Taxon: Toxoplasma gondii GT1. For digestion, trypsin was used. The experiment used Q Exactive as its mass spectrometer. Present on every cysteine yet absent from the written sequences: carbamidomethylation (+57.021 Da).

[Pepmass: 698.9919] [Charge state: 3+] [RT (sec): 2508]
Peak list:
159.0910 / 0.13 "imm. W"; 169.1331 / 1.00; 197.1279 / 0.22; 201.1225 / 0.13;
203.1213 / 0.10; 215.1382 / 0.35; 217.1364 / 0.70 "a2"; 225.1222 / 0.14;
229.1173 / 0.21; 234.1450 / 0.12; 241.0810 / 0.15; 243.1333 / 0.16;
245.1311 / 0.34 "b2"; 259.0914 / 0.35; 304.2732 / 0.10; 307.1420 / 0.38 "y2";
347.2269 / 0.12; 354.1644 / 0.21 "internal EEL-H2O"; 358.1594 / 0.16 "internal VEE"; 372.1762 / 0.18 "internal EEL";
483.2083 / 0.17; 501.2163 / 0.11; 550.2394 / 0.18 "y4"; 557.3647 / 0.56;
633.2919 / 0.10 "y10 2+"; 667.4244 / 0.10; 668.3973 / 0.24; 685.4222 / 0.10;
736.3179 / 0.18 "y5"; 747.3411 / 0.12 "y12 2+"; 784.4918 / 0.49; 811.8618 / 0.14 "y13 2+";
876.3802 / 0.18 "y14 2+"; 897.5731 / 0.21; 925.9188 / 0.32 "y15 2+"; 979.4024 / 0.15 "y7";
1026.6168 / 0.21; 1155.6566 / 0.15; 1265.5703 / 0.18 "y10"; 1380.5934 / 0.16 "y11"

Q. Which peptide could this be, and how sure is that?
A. LMVEELDGTKNEWGWCK - 0.99

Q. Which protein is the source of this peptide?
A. Enolase 2 (ENO2, Q9BPL7), residues 92 to 108.